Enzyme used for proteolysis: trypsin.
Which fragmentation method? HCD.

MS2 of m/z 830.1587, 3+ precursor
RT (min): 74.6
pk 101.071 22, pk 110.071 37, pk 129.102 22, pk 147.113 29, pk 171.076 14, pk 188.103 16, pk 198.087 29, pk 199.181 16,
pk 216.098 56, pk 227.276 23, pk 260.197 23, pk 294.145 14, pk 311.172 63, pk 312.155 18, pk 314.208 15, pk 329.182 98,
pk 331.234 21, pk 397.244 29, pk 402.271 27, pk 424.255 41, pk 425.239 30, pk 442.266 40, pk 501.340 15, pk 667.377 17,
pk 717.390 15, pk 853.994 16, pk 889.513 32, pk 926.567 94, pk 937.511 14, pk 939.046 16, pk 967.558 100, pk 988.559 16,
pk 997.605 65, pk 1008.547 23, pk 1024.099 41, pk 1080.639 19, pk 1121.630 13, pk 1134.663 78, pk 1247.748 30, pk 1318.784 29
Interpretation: QSLLIGVATSSLALHAPSQIVAAIK
Reliability: confident
Other contenders: nothing close
Precursor mass error: +4.7 ppm | Bonds covered: 17 of 24 | Observed mass: 2487.454 Da | Stretches of unproven order: Q1-S2, T9-L12, P17-I20
Ion assignments:
pk 101.071 22 [a1], pk 110.071 37 [imm(H)], pk 129.102 22 [y1-H2O], pk 147.113 29 [y1], pk 171.076 14 [?], pk 188.103 16 [a2], pk 198.087 29 [b2-H2O], pk 199.181 16 [?],
pk 216.098 56 [b2], pk 227.276 23 [?], pk 260.197 23 [y2], pk 294.145 14 [?], pk 311.172 63 [b3-H2O], pk 312.155 18 [b3-NH3], pk 314.208 15 [y3-NH3], pk 329.182 98 [b3],
pk 331.234 21 [y3], pk 397.244 29 [?], pk 402.271 27 [y4], pk 424.255 41 [b4-H2O], pk 425.239 30 [b4-NH3], pk 442.266 40 [b4], pk 501.340 15 [y5], pk 667.377 17 [?],
pk 717.390 15 [?], pk 853.994 16 [y17^2], pk 889.513 32 [y18^2], pk 926.567 94 [y9], pk 937.511 14 [?], pk 939.046 16 [y19^2], pk 967.558 100 [y20^2], pk 988.559 16 [?],
pk 997.605 65 [y10], pk 1008.547 23 [?], pk 1024.099 41 [y21^2], pk 1080.639 19 [y22^2], pk 1121.630 13 [?], pk 1134.663 78 [y11], pk 1247.748 30 [y12], pk 1318.784 29 [y13]